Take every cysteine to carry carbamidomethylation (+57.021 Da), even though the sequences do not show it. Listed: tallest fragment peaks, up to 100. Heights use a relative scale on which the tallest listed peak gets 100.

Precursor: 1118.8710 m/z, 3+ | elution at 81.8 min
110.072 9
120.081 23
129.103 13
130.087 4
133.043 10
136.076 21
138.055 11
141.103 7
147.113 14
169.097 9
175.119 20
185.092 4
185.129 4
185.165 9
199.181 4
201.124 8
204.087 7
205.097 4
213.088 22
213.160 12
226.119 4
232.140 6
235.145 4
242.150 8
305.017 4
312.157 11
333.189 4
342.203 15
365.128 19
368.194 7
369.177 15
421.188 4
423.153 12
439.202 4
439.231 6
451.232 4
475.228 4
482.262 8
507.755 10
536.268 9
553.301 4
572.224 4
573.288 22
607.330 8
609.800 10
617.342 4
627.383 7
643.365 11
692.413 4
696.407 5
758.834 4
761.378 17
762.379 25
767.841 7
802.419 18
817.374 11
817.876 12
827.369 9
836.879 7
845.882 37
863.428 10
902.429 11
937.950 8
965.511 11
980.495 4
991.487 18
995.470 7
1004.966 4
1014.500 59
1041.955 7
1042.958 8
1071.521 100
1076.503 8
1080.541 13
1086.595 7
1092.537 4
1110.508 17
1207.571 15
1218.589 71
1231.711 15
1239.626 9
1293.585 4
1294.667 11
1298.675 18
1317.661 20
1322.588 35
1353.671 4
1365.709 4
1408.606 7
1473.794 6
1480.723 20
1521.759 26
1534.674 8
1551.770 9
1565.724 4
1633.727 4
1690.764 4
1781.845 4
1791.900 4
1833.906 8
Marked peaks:
* 175.119 = y1 +R
* 617.342 = y6
* 802.419 = y8 +AN
* 1014.500 = y10 +PD
* 507.755 = y10^2+
* 1071.521 = y11 +G
* 536.268 = y11^2+
* 1218.589 = y12 +F
* 609.800 = y12^2+
* 1317.661 = y13 +V
* 1480.723 = y14 +Y
* 1551.770 = y15 +A
* 213.088 = b2 +DP
* 762.379 = b7
* 863.428 = b8 +T
* 991.487 = b9 +Q
* 1092.537 = b10 +T
* 1207.571 = b11 +D
* 1322.588 = b12 +D
* 1534.674 = b14 +PD
* 1633.727 = b15 +V
* 1690.764 = b16 +G
* 185.092 = a2
* 185.129 = LA internal
* 201.124 = VT internal
* 205.097 = FG internal
* 226.119 = PQ internal
* 242.150 = GLA internal
* 312.157 = PDV internal
* 369.177 = PDVG internal
* 451.232 = PPQQ internal
* 482.262 = PDVGL internal
* 553.301 = PDVGLA internal
* 120.081 = immonium F
* 136.076 = immonium Y
Top candidate: DPPPQQVTQTDDPDVGLAYVFGPDANSGQVAR
Reliability: 0.50
Close rivals: PDPPQQVTQTDDPDVGLAYVFGPDANSGQVAR (prob. 0.45)
Precursor neutral mass: 3353.591 Da

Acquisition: organism=Homo sapiens. Experimental condition: material: kidney tissue; method: LC-MS/MS, Q Exactive HF. Peptides were fragmented with HCD.